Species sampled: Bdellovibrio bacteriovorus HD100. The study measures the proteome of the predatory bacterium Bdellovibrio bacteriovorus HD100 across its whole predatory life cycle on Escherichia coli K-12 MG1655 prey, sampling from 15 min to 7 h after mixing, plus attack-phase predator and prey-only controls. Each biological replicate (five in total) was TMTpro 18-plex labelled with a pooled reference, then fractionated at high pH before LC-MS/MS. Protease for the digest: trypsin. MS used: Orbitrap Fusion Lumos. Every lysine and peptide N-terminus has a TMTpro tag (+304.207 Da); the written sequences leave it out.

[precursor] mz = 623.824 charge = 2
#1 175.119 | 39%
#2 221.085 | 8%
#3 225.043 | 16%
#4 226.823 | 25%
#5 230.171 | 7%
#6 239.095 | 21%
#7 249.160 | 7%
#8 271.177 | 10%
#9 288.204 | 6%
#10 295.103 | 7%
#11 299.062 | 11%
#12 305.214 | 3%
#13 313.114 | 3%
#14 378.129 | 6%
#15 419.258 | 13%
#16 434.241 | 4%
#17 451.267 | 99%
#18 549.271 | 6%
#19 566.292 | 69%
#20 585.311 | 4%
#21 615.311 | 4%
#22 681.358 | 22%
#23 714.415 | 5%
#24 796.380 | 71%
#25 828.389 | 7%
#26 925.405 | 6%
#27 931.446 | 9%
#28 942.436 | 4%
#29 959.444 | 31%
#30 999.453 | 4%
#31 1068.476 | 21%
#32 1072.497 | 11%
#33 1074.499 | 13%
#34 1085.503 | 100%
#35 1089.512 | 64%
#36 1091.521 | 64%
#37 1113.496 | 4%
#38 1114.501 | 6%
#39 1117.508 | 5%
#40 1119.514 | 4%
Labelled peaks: 175.12 -> y1, 271.18 -> y2-NH3, 288.20 -> y2, 305.21 -> intact tag, 378.13 -> int(FDD), 419.26 -> b1, 434.24 -> y3-NH3, 451.27 -> y3, 549.27 -> y4-NH3, 566.29 -> y4, 615.31 -> prec-NH3²⁺, 681.36 -> b3, 796.38 -> b4, 828.39 -> y6, 931.45 -> a5, 959.44 -> b5
Potential peptides:
  NFDDYIR 95%
Elemental formula: C50[13C]7H84N12[15N]2O17
Calculated monoisotopic mass: 1245.6314 Da
Share of listed intensity explained: 49%
Backbone bonds with an ion: 5 of 6
Protein match: Uncharacterized protein (Bd0641, Q6MQ44)
Position in protein: 358-364
Order taken from the database: F2-D3